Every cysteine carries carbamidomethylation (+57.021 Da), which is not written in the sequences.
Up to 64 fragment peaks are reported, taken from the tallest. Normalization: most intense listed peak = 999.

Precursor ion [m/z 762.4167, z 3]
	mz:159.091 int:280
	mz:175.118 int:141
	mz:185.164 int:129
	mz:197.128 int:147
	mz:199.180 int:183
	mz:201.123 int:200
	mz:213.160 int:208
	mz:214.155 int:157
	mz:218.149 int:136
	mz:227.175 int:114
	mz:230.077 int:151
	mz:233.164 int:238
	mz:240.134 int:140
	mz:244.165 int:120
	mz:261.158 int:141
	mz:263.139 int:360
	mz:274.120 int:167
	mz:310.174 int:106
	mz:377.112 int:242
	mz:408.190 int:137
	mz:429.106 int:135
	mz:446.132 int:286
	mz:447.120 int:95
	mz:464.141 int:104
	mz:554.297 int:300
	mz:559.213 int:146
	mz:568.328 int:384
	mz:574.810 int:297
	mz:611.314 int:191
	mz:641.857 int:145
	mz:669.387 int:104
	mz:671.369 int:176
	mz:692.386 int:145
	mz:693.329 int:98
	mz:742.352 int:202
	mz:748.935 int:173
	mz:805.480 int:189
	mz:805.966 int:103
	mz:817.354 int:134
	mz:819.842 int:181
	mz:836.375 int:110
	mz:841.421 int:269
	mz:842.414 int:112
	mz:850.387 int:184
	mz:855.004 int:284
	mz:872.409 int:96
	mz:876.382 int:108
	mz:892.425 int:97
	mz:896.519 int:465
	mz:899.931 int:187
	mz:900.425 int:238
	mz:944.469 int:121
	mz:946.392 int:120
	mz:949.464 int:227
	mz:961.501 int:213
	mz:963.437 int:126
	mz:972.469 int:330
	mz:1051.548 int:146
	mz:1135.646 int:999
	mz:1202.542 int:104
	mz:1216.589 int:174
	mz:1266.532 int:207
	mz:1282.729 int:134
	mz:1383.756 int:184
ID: DNM[Oxidation]SIVLITFPAAPKPNIEAK, fairly confident, 90%
Modifications: oxidation on M3; Explained intensity: 41%; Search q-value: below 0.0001; Protein match: PPM-type phosphatase domain-containing protein (100123349, A0A7M7LMM6); Location: 275-295; Protein's organism: Nasonia vitripennis; Residues the ladder does not order: D1-N2, P11-A13, P14-K15, P16-E19, A20-K21
Peak labels: 201.123: y2-NH3; 218.149: y2; 230.077: b2; 240.134: int. PAA; 377.112: b3; 446.132: b4-H2O; 447.120: b4-NH3; 464.141: b4; 559.213: b5-H2O; 568.328: y11(2+); 641.857: y12(2+); 671.369: y6; 692.386: y13(2+); 748.935: y14(2+); 805.480: y15(2+); 855.004: y16(2+); 896.519: y8; 961.501: b18-NH3(2+); 1135.646: y11; 1282.729: y12; 1383.756: y13

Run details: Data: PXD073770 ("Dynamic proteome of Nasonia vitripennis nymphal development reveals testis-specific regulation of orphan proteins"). Taxon: Nasonia vitripennis. Proteins were digested with trypsin. MS used: Q Exactive HF.